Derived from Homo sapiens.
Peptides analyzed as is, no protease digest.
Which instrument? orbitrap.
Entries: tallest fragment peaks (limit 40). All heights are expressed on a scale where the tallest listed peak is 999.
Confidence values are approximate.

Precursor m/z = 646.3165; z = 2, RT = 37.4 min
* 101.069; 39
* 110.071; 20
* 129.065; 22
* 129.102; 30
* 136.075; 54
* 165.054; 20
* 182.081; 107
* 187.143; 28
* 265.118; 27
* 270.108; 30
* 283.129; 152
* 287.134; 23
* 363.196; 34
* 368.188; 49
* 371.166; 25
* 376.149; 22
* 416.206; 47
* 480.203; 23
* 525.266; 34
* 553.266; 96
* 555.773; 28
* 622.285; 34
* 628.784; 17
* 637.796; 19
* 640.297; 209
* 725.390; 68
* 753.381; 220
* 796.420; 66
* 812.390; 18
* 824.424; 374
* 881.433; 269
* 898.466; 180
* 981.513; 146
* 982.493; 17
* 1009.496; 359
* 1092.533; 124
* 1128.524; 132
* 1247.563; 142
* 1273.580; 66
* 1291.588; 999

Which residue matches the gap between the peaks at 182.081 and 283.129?
It works out to 101.048, which fits threonine (T) (residue mass 101.048).

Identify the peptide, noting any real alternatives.
RMQHSLAGQTY
Conf.: firm

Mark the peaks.
H immonium = 110.07, internal AG = 129.07, Y immonium = 136.08, y1 = 182.08, y2-H2O = 265.12, y2 = 283.13, internal GQT = 287.13, b6-H2O^2 = 368.19, b3 = 416.21, b4 = 553.27, b10^2 = 555.77, b5-H2O = 622.29, p-NH3^2 = 637.80, b5 = 640.30, a6 = 725.39, b6 = 753.38, a7 = 796.42, b7 = 824.42, b8 = 881.43, b9 = 1009.50, b10-H2O = 1092.53

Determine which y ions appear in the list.
y1 and y2.

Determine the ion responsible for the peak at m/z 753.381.
The ion b6 accounts for m/z 753.381: the first 6 residues (RMQHSL), charge 1+.